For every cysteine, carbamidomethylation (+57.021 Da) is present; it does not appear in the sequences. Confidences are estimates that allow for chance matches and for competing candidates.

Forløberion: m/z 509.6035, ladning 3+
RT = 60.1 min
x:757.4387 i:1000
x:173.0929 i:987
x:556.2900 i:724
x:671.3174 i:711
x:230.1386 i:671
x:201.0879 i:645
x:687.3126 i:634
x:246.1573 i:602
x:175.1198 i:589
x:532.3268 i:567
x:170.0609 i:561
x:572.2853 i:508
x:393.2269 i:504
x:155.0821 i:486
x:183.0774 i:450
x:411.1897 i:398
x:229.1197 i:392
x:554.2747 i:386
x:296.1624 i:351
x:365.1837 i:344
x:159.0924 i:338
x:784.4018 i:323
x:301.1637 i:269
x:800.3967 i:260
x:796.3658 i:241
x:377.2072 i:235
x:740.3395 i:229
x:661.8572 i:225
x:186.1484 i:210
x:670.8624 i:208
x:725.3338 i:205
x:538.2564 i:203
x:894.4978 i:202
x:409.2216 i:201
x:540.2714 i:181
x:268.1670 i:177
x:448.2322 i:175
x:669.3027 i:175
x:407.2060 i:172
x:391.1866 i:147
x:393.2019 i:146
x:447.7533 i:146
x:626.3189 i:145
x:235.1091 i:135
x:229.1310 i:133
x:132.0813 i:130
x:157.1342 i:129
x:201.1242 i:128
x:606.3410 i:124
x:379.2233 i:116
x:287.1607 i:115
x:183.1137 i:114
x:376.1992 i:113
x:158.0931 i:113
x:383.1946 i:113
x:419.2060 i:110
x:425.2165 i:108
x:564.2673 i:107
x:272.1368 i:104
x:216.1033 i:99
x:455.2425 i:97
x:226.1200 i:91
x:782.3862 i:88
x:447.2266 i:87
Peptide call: WEFK(ac)HPQPFLR - 99%
Matched intensity: 21%; Taxon: Saccharomyces cerevisiae; Observed mass: 1525.789 Da
Fragment matches: 158.0931 = y1-NH3 | 159.0924 = imm(W) | 175.1198 = y1 | 379.2233 = y6²⁺ | 447.2266 = int. EFK(ac) | 447.7533 = y7²⁺ | 455.2425 = int. FK(ac)H | 532.3268 = y4 | 538.2564 = b8-NH3²⁺ | 606.3410 = y9²⁺ | 661.8572 = y10-H2O²⁺ | 670.8624 = y10²⁺ | 757.4387 = y6 | 894.4978 = y7

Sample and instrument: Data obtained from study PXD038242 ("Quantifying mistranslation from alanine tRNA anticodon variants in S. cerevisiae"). This sample is of Saccharomyces cerevisiae origin. The sample: material: cells; medium: medium lacking leucine and uracil. Protease for the digest: trypsin. Instrument = Orbitrap Eclipse; fragmentation = HCD.